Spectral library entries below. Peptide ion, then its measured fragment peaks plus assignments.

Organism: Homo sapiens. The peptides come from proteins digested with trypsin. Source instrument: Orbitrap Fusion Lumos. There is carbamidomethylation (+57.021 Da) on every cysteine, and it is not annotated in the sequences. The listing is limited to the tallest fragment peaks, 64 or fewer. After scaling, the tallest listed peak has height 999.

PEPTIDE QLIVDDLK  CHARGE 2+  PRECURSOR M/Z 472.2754
102.05, 241
110.07, 317
120.08, 143
129.07, 67
129.10, 357 [y1-H2O]
130.09, 158 [y1-NH3]
136.08, 134
147.11, 405 [y1]
159.09, 89
170.06, 91
175.12, 252
183.11, 999
185.16, 194
186.12, 79
196.14, 231
197.13, 340
200.14, 93
211.11, 221
213.16, 85
214.15, 248 [a2]
224.14, 233 [b2-H2O]
228.13, 480
241.08, 71
242.15, 130 [b2]
246.16, 107
251.15, 85
259.09, 120
260.20, 792 [y2]
282.18, 62
300.16, 65
330.13, 145 [int VDD]
337.22, 135 [b3-H2O]
338.21, 77 [b3-NH3]
340.15, 65
357.18, 70
363.69, 65
367.20, 68
375.22, 134 [y3]
381.21, 422
383.21, 205
400.15, 76
437.75, 121
443.21, 167 [int IVDD]
446.26, 144
463.27, 304 [precursor-H2O++]
490.25, 364 [y4]
496.30, 188
528.79, 116
537.80, 71
551.32, 113 [b5-H2O]
559.34, 65
589.32, 619 [y5]
593.31, 164
602.32, 99
616.37, 415
624.36, 441
666.35, 412 [b6-H2O]
675.32, 92
702.40, 527 [y6]
715.43, 412
761.41, 187
779.42, 62 [b7-H2O]
812.45, 80
829.48, 313
Confidence: high